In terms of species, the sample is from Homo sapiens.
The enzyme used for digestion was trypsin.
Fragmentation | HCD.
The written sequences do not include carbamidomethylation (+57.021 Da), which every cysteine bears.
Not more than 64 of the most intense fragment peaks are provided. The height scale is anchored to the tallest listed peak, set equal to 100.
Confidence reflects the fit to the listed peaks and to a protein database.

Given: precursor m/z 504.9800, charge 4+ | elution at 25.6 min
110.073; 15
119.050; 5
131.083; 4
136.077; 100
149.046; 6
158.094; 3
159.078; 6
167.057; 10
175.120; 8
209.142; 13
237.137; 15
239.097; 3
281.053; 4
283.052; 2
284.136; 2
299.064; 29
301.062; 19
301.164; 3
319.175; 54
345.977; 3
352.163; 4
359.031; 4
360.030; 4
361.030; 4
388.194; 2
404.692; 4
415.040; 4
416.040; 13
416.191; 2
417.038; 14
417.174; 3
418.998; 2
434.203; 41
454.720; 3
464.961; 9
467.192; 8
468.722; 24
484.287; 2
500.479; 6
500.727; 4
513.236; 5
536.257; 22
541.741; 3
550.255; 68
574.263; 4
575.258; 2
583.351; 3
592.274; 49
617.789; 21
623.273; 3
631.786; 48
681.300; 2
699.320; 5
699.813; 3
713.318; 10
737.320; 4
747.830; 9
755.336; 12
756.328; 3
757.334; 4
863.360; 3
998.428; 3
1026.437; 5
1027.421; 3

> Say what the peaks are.
175.120	y1
319.175	y3
434.203	y4
592.274	y6
755.336	y7
237.137	b2
352.163	b3
467.192	b4
404.692	b7++
468.722	b8++
550.255	b9++
631.786	b10++
713.318	b11++
158.094	y1-NH3
301.164	y3-H2O
416.191	y4-H2O
417.174	y4-NH3
574.263	y6-H2O
541.741	b9-NH3++
623.273	b10-NH3++
747.830	b12-H2O++
209.142	a2
500.479	precursor-H2O++++
500.727	precursor-NH3++++
131.083	internal-SA-CO
159.078	internal-SA
110.073	immonium H
136.077	immonium Y

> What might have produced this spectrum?
HVDDQGRQYYYSADGSR
ID confidence: 99%
Alternatives: none

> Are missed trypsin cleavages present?
The count is 1, after R7.

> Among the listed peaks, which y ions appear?
y1, y3, y4, y6 and y7.

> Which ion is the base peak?
m/z 136.077 = immonium Y; the immonium ion of tyrosine.